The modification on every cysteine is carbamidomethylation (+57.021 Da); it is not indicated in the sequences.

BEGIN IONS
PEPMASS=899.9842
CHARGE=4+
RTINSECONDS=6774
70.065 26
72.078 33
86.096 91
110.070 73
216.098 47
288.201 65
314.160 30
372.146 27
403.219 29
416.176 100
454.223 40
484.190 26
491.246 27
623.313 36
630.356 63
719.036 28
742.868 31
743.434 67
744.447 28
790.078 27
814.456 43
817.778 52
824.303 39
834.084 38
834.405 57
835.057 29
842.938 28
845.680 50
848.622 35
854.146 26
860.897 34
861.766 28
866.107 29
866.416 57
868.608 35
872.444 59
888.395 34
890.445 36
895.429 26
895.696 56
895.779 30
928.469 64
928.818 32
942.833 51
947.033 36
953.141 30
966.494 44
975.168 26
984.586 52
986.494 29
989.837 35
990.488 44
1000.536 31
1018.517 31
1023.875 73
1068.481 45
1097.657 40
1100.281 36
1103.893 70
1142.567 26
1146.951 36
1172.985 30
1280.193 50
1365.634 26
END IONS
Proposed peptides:
1. TNEAIATAHELAMSAGHAQFTPLHLAVALINDLR [0.90]
Mods: none; Precursor mass error: +14.1 ppm; Explained intensity: 37%; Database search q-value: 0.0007
Marked peaks:
mz,ion
70.065,P immonium
72.078,V immonium
86.096,L/I immonium
110.070,H immonium
216.098,b2
288.201,y2
416.176,b4
630.356,y5
743.434,y6
834.084,b24+++
895.429,b26+++
928.469,b27+++
984.586,y9
989.837,b29+++
1068.481,b21-NH3++
1097.657,y10
1103.893,b32+++
1280.193,y24++

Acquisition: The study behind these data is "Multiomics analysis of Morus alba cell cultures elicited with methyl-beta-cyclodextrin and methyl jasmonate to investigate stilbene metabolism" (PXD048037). The sample was prepared from Morus alba. Digestion was done with trypsin. Acquired on 6550 iFunnel Q-TOF LC/MS with CID.